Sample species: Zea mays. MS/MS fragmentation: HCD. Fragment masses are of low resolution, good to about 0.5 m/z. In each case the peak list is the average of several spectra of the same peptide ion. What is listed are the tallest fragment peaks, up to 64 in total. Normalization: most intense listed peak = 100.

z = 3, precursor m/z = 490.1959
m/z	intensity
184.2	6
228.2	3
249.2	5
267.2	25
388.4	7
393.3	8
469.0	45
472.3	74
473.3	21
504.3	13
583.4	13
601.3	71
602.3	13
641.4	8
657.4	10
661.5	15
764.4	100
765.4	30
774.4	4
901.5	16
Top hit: M[+15.9949]FDASHYEHC[+57.0215]R
Conf.: firm, 99%
Elemental formula: C61H85N19O20S2 | Calculated mass: 1467.5660 Da | Intensity explained: 79% | Residues the ladder does not order: F2-S5, H9-R11
Peak identities:
- y3, 472.3
- y4, 601.3
- y5, 764.4
- y6, 901.5
- y10++, 661.5
- y4-H2O, 583.4
- b3-NH3, 393.3
- a2, 267.2
- y3 isotope, 473.3
- y4 isotope, 602.3
- y5 isotope, 765.4